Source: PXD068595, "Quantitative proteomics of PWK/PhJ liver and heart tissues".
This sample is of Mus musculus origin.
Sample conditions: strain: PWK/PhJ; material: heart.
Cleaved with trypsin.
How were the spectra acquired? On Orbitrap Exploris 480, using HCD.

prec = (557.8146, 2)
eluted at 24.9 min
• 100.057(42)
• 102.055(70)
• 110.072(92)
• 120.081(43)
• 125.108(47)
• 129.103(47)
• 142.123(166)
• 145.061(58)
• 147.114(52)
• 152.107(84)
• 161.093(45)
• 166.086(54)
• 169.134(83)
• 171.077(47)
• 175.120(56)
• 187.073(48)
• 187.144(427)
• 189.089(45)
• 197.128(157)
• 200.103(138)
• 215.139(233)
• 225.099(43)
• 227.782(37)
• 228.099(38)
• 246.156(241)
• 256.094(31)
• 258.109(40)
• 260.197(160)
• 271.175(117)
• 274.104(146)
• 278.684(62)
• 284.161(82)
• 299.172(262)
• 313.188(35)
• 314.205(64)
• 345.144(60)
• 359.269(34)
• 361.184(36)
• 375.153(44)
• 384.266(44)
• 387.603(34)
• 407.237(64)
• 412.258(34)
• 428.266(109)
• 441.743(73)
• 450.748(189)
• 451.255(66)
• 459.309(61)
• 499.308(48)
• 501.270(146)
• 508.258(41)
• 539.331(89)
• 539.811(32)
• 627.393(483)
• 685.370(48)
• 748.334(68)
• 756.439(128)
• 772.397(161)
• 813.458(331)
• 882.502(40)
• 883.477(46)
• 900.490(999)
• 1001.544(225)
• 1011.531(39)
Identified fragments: E immonium at 102.055; y1-H2O at 129.103; internal SG at 145.061; y1 at 147.114; internal TS-CO at 161.093; internal TS-H2O at 171.077; internal GE at 187.073; a2 at 187.144; internal TS at 189.089; b2-H2O at 197.128; b2 at 215.139; internal SGE-H2O at 256.094; internal GEA at 258.109; internal SGE at 274.104; y5^2 at 278.684; b3-H2O at 284.161; y6^2 at 314.205; internal SGEA at 345.144; internal TSGE at 375.153; y8^2 at 407.237; y9-H2O^2 at 441.743; y9^2 at 450.748; y4 at 459.309; y10^2 at 501.270; y5-NH3 at 539.331; y6 at 627.393; y7 at 756.439; y8 at 813.458; y9-NH3 at 883.477; y9 at 900.490; y10 at 1001.544
Peptide call: LTSGEAPGVRK
Assignment confidence: high
Modifications: none
Chemical formula: C47H83N15O16
Precursor error: +0.4 ppm
Matched intensity: 64%
Backbone bonds with an ion: 8 of 10
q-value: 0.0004
Protein: Titin (Ttn, A2ASS6)
Residues: 32316-32326
Neutral mass: 1113.615 Da